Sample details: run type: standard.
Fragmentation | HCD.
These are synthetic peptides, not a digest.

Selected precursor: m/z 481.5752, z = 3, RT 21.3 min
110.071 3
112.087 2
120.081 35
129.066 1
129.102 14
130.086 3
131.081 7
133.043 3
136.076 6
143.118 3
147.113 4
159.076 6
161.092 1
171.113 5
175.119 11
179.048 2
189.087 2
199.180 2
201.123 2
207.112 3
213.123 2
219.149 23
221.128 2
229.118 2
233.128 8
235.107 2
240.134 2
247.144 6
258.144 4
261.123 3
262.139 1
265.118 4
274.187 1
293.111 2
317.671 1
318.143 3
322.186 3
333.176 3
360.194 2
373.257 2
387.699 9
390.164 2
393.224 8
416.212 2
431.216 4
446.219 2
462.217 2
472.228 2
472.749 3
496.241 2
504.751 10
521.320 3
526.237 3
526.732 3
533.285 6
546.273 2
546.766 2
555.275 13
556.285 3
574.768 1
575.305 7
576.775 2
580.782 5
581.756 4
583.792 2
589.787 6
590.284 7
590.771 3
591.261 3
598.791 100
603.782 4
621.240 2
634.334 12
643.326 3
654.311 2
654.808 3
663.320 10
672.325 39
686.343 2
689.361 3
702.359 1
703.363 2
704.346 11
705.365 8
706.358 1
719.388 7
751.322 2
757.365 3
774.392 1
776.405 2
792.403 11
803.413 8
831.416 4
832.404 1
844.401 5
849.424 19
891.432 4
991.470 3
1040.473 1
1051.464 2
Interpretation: VFSTFSNSNQRR
Certainty: 99%
Competing matches: nothing close
Modified residues: none
Molecular formula: C61H95N21O20
Intensity explained: 51%
Bond coverage: 7 of 11
Stretches of unproven order: N7-R11
Matched peaks: 598.791 y10++, 672.325 y11++, 120.081 immonium F, 219.149 a2, 555.275 y9++, 175.119 y1, 663.320 y11-H2O++, 504.751 y8++, 387.699 y6++, 590.284 y10-NH3++, 589.787 y10-H2O++, 247.144 b2, 844.401 y7-NH3, 431.216 y7++, 757.365 y6-NH3, 643.326 y5-NH3, 991.470 y8-NH3, 207.112 int(FS-CO), 235.107 int(FS), 546.766 y9-NH3++, 496.241 y8-NH3++, 189.087 int(ST), 546.273 y9-H2O++, 112.087 immonium R-NH3, 774.392 y6, 161.092 int(ST-CO)